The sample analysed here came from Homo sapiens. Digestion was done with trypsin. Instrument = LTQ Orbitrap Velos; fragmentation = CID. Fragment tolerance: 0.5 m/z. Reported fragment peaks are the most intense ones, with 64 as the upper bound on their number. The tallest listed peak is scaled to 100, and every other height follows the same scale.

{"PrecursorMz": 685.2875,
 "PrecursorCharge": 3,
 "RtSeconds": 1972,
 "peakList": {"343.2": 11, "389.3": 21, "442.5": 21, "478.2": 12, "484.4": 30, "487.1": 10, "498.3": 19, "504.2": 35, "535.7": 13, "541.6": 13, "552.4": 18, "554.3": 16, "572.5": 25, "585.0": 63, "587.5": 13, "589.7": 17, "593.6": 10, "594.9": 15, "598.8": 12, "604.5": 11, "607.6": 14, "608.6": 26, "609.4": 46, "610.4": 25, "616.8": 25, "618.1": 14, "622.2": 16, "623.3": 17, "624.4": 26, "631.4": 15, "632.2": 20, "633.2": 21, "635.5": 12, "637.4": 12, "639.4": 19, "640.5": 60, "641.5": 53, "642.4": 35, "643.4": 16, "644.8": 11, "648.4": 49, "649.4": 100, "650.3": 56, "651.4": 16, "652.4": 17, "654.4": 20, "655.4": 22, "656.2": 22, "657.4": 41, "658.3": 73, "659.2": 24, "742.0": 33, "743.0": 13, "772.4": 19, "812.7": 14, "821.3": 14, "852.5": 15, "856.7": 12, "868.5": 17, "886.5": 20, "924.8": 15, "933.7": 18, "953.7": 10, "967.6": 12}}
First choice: IGGDAGTSLNSNDY[Phospho]GYGGQK
Probability correct: 75%
Next best: IGGDAGTSLNS[Phospho]NDYGYGGQK [15%]
Too few site-determining ions to place the modification firmly.
Species: Homo sapiens
Fragment ions under the best match: 389.3 y4, 552.4 y5 +Y, 609.4 y6 +G, 852.5 y7 +Y[Phospho], 967.6 y8 +D, 585.0 y10(2+) +SN, 742.0 y13(2+) +SLN, 821.3 y15(2+) +GT, 856.7 y16(2+) +A, 343.2 b4, 572.5 b7 +AGT, 772.4 b9 +SL, 886.5 b10 +N